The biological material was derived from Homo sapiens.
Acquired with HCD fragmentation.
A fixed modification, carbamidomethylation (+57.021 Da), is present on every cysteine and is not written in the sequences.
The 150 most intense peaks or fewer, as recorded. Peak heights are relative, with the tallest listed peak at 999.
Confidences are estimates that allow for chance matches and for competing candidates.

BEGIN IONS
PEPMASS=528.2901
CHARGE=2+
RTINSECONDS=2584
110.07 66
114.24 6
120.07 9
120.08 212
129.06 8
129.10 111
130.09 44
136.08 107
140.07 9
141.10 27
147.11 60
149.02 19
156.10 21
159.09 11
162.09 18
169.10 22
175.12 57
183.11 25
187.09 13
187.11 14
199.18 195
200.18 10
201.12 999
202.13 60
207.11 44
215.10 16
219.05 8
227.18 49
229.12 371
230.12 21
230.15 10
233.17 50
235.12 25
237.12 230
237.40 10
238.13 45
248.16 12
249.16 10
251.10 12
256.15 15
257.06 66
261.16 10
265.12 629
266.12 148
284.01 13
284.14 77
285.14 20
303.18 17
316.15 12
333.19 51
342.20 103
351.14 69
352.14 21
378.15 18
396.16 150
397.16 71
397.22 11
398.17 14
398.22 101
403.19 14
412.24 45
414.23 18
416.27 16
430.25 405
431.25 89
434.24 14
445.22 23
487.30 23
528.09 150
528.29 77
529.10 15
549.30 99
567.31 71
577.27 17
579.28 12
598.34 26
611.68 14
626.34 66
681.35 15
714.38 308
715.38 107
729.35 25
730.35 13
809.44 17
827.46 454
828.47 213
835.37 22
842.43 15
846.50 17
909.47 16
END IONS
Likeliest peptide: DIIFHPWK (confidence 0.99)
Calculated monoisotopic mass: 1054.5600 Da | Mass error: +5.3 ppm | Intensity explained: 66% | Bonds covered: 6 of 7 | Protein match: Protein Aster-B (GRAMD1B, Q3KR37) | Species: Homo sapiens | Order taken from the database: D1-I2
Explained peaks:
110.07 H immonium
120.08 F immonium
129.10 y1-18
130.09 y1-17
147.11 y1
159.09 W immonium
199.18 internal-II-28
200.18 internal-II-28 13C
201.12 a2
202.13 a2 13C
227.18 internal-II
229.12 b2
230.12 b2 13C
233.17 internal-IF-28
235.12 internal-HP
256.15 internal-PW-28
261.16 internal-IF
284.14 internal-PW
285.14 internal-FH
333.19 y2
342.20 b3
398.22 internal-IFH
412.24 y3-18
430.25 y3
431.25 y3 13C
528.29 precursor^2
549.30 y4-18
567.31 y4
598.34 a5
626.34 b5
714.38 y5
715.38 y5 13C
827.46 y6
828.47 y6 13C
909.47 b7